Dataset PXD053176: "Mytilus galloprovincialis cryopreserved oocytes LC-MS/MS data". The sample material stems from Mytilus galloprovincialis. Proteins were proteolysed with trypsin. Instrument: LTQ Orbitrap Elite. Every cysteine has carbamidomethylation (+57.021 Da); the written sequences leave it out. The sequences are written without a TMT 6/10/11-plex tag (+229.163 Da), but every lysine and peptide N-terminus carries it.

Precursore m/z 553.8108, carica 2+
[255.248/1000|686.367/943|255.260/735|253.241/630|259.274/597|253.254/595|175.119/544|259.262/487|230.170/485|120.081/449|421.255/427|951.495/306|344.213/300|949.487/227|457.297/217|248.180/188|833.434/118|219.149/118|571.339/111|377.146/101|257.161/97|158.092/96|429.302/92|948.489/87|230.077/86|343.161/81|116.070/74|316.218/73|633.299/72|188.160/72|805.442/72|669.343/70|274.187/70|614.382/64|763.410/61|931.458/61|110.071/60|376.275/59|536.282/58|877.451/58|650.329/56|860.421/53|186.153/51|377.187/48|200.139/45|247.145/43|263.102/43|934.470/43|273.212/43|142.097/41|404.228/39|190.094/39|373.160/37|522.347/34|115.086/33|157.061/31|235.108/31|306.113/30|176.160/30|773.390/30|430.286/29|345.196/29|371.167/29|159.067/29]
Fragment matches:
y1	175.12
y2	274.19
y3	421.26
y4	536.28
y5	650.33
y6	763.41
b1	344.21
b2	457.30
b3	571.34
b4	686.37
b5	833.43
y1-NH3	158.09
y2-NH3	257.16
y3-NH3	404.23
y5-NH3	633.30
b4-NH3	669.34
a1	316.22
a2	429.30
a5	805.44
internal IND	343.16
internal NDF	377.15
F immonium	120.08
cleaved tag	230.17
Sequences that fit:
1. NINDFVR (prob. 99%)
Mods: only the fixed ones; Elemental formula: C46[13C]4H80N13[15N]O14; Cleavages seen: 6 of 6; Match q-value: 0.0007; From protein: Programmed cell death 8 (Apoptosis-inducing factor) (MGAL_10B028002, A0A8B6HPJ4); Position in protein: 300-306; Protein's organism: Mytilus galloprovincialis; Precursor neutral mass: 1105.607 Da; Residues the ladder does not order: none